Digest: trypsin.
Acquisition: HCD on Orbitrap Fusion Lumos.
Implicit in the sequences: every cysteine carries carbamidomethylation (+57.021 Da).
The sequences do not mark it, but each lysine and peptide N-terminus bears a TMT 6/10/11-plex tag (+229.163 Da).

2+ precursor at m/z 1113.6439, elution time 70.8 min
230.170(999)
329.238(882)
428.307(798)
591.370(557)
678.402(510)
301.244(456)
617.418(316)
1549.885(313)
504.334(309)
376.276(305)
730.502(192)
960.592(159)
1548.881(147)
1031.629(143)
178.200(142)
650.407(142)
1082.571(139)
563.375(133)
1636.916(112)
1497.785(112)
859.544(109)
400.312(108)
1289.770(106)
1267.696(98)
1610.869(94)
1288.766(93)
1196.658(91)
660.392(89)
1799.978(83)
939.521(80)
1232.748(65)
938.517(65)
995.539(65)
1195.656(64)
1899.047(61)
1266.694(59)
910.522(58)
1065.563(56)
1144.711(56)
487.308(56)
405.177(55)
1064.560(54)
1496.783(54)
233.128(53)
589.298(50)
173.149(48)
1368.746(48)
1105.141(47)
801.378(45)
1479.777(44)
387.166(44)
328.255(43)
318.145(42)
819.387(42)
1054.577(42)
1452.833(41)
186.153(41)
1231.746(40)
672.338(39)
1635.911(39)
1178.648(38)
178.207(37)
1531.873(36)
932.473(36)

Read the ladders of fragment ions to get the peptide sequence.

The precursor sits at m/z 1113.6439 with charge 2+, so the neutral mass is 2225.273 Da.

y series, read from the C-terminus, starting from water plus a proton (19.018):
y1 376.276: +357.258 = K(+229.16)
y2 504.334: +128.058 = Q
y3 617.418: +113.084 = L/I
y4 730.502: +113.084 = L/I
y5 859.544: +129.042 = E
y6 960.592: +101.048 = T
y7 1031.629: +71.037 = A
y8 1144.711: +113.082 = L/I
y9 1231.746: +87.035 = S
y10 1288.766: +57.020 = G
y12 1548.881: +260.115 = a gap consistent with L/I + M(+15.99), or P + Y
y13 1635.911: +87.030 = S
Gap between the last y ion and the whole peptide (MH+): 590.37 = an unread stretch

We read the b series from the N-terminus, starting from a proton (1.007):
b1 329.238: +328.231 = V with the terminal +229.16
b2 428.307: +99.069 = V
b3 591.370: +163.063 = Y
b4 678.402: +87.032 = S
b6 938.517: +260.115 = a gap consistent with L/I + M(+15.99), or P + Y
b7 995.539: +57.022 = G
b8 1082.571: +87.032 = S
b9 1195.656: +113.085 = L/I
b10 1266.694: +71.038 = A
b12 1496.783: +230.089 = a gap consistent with E + T, or M + V

What the steps support is VVYS(260.115 Da)GSLATELLQK; they leave the rest open. Leu and Ile weigh the same, so both are written L.

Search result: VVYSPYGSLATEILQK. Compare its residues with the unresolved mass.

260.115: PY, 260.116 by calculation
Whole peptide: calculated 2225.271 Da, measured 2225.273.

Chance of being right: 99%
Ions assigned: 230.170 [whole tag]; 329.238 [b1]; 428.307 [b2]; 591.370 [b3]; 678.402 [b4]; 301.244 [a1]; 617.418 [y3]; 504.334 [y2]; 376.276 [y1]; 730.502 [y4]; 960.592 [y6]; 1548.881 [y12]; 1031.629 [y7]; 650.407 [a4]; 1082.571 [b8]; 563.375 [a3]; 859.544 [y5]; 400.312 [a2]; 1289.770 [y10 isotope]; 1288.766 [y10]; 1196.658 [b9 isotope]; 660.392 [b4-H2O]; 938.517 [b6]; 995.539 [b7]; 1195.656 [b9]; 1266.694 [b10]; 910.522 [a6]; 1065.563 [b8-H2O isotope]; 1144.711 [y8]; 487.308 [y2-NH3]; 405.177 [internal SPYG]; 1064.560 [b8-H2O]; 1496.783 [b12]; 589.298 [internal PYGSLA]; 318.145 [internal PYG]; 1054.577 [a8]; 1231.746 [y9]; 1635.911 [y13]